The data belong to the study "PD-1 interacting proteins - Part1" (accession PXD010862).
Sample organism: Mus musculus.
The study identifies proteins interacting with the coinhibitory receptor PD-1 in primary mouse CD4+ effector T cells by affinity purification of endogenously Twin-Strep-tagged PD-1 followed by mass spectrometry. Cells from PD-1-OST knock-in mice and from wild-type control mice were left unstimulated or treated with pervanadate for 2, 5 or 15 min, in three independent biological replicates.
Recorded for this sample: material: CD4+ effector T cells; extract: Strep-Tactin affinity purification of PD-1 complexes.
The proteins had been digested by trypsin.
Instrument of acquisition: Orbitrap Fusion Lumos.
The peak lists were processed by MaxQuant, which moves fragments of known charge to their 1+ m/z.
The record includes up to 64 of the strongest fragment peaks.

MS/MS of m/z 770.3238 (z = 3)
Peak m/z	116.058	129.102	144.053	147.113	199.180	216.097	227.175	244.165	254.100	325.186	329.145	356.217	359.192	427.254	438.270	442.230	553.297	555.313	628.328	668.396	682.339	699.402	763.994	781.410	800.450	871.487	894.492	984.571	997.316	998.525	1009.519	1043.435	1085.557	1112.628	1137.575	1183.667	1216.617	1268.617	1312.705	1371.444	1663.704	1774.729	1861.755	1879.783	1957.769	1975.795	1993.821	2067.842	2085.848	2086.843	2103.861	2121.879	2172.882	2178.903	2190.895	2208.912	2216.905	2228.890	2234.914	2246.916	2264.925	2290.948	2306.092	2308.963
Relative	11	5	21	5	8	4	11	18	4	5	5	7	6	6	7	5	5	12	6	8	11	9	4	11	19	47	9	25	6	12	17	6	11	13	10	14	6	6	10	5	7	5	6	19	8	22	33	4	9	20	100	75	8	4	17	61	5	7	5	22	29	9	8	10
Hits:
* TSQNSELNNMQDLVEDYKK + an iron(III) ion in place of three protons (+52.911 Da) (site open)	0.90
Taxon: Homo sapiens
Neutral mass: 2307.950 Da
Labelled peaks:
ion	m/z
y1	147.113
y3	438.270
y4	553.297
y5	682.339
y6	781.410
y7	894.492
y8	1009.519
y9	1137.575
y10	1268.617
y1-H2O	129.102
y14-NH3	1774.729
y15-NH3	1861.755
y16-NH3	1975.795
y17-NH3	2103.861
y18-NH3	2190.895
prec	2308.963